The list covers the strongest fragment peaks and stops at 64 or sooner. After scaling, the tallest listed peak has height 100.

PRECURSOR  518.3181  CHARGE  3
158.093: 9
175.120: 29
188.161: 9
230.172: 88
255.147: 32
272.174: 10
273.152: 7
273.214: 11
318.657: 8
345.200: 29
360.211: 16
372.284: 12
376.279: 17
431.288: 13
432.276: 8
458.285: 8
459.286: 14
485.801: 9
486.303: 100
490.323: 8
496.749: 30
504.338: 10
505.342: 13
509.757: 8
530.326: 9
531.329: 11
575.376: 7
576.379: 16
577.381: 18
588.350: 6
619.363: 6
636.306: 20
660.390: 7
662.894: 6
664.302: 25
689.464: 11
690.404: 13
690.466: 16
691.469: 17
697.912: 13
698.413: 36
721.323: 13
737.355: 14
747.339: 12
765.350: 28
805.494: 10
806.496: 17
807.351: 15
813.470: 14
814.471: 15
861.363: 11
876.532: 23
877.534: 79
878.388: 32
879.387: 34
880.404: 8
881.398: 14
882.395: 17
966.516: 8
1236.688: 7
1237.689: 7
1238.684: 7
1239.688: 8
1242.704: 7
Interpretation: [TMT6plex]-K[TMT6plex]FEAENK[TMT6plex] (strong, 90%)
Modifications: a TMT 6/10/11-plex tag on the N-terminus, a TMT 6/10/11-plex tag on K1 and a TMT 6/10/11-plex tag on K7; Elemental formula: C62[13C]12H120N13[15N]3O19; Error: +6.1 ppm; Matched intensity: 14%; Protein: Phosphoserine aminotransferase (serC, B8FWT2); Location: 354-360; Protein's organism: Desulfitobacterium hafniense
Fragment assignments: cleaved tag 230.172, y1 376.279, b3++ 432.276, b4-NH3++ 459.286, y2 490.323, y3 619.363, y4 690.404, y6 966.516

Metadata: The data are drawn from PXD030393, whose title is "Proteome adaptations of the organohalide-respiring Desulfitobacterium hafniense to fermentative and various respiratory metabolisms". Species: Desulfitobacterium hafniense DCB-2. Recorded for this sample: strain: DCB-2; material: cells; extract: OFF-Gel peptide fraction; fraction: 07. Protein digestion was performed with trypsin. Spectra were acquired by HCD fragmentation; the instrument was Orbitrap Fusion Lumos.